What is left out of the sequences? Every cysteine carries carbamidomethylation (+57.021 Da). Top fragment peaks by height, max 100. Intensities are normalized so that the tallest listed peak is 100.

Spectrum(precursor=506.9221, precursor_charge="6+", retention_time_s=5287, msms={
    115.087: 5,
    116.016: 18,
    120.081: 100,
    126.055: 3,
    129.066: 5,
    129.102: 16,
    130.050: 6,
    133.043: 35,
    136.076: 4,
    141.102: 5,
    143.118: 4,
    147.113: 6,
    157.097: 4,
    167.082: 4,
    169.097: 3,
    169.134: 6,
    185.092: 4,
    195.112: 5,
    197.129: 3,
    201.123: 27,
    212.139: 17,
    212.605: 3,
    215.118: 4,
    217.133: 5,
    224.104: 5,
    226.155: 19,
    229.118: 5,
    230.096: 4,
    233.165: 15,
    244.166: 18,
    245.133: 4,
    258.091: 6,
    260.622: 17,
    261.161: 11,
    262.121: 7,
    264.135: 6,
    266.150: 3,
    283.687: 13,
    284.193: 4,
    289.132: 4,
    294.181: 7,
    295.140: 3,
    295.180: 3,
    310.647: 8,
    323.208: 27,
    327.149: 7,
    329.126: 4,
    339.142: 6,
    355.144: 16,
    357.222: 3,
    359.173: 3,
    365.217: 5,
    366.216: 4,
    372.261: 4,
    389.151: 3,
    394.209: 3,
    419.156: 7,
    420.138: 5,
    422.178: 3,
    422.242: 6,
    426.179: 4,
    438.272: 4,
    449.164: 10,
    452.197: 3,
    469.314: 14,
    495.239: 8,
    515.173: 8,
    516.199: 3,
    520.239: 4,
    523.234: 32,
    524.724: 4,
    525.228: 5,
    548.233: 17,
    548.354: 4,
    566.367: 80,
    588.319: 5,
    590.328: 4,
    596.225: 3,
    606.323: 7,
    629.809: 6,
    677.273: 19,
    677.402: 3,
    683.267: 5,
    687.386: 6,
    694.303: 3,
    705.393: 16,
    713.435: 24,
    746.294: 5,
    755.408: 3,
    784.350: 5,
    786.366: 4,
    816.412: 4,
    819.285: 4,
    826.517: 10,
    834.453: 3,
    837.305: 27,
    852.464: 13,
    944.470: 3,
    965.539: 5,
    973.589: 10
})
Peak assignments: 147.113 is y1 +K, 244.166 is y2 +P, 372.261 is y3 +K, 469.314 is y4 +P, 566.367 is y5 +P, 283.687 is y5^2, 713.435 is y6 +F, 357.222 is y6^2, 826.517 is y7 +L, 973.589 is y8 +F, 289.132 is b2 +KC, 449.164 is b3 +C, 548.233 is b4 +V, 677.273 is b5 +E, 339.142 is b5^2, 837.305 is b6 +C, 419.156 is b6^2, 596.225 is b9^2 +PPC, 129.102 is y1-18, 226.155 is y2-18, 520.239 is a4, 129.066 is internal AG, 141.102 is internal PA-28, 157.097 is internal PS-28, 167.082 is internal PS-18, 169.097 is internal PA, 169.134 is internal PV-28, 185.092 is internal PS, 195.112 is internal PP, 197.129 is internal PV, 201.123 is internal VE-28, 229.118 is internal VE, 230.096 is internal CP-28, 233.165 is internal FL-28, 258.091 is internal CP, 261.161 is internal FL, 266.150 is internal PAP, 294.181 is internal PPV, 323.208 is internal PPK, 329.126 is internal CPA, 355.144 is internal CPP, 365.217 is internal APPV, 389.151 is internal CVE, 420.138 is internal CCV, 422.242 is internal PPVAG, 426.179 is internal PCPA, 452.197 is internal PPCP, 515.173 is internal CPPC, 523.234 is internal PPCPA, 120.081 is imm. F, 133.043 is imm. C(cam)
Top candidate: KCCVECPPCPAPPVAGPSVFLFPPKPK (99%)
Molecular formula: C138H214N34O35S4
Theoretical neutral mass: 3035.4894 Da
Explained intensity: 71%
Backbone bonds with an ion: 14 of 26
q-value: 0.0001
Protein match: Immunoglobulin heavy constant gamma 2 (IGHG2, P01859)
Order not shown by the fragments: K1-C2, P7-C9, P10-V19

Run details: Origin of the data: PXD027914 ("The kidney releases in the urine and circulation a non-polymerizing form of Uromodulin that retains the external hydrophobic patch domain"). The sample was obtained from Homo sapiens. The sample: material: urine; method: Orbitrap Exploris 480, FAIMS 3 compensation voltages, 180 min gradient. For digestion, trypsin was used. Fragmentation: HCD.